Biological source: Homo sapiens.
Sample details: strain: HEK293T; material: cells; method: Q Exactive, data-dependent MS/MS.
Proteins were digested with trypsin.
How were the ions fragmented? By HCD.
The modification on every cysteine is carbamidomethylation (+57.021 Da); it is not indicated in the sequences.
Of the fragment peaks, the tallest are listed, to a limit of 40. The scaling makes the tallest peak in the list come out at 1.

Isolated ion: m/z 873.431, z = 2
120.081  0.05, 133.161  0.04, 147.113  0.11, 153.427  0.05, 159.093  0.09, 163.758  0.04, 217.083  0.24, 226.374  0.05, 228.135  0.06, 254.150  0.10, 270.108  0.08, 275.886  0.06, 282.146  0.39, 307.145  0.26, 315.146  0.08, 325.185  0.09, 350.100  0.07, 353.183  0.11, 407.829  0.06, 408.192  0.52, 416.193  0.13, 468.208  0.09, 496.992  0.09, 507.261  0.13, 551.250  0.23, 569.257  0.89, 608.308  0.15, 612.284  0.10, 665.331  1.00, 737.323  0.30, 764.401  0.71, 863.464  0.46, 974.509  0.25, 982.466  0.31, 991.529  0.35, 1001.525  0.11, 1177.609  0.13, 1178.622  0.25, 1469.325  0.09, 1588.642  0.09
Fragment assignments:
y1: 147.113
imm. W: 159.093
int DT: 217.083
int QV: 228.135
a3: 254.150
b3: 282.146
y2: 307.145
int WQ: 315.146
b4: 353.183
y3: 408.192
int TWQ: 416.193
b5: 468.208
y4: 507.261
b6-H2O: 551.250
b6: 569.257
y5: 608.308
y6: 665.331
b7-H2O: 737.323
y7: 764.401
y8: 863.464
y9-NH3: 974.509
b9: 982.466
y9: 991.529
y10: 1177.609
Possible peptides:
* (-17.03)-QGIADTWQVVGTVTCK	0.99
Mods: cyclisation to pyroglutamate on the N-terminus | Molecular formula: C76H120N20O25S | Cleavages seen: 13 of 15 | Protein match: AP-5 complex subunit mu-1 (AP5M1, Q9H0R1) | Measured neutral mass: 1744.847 Da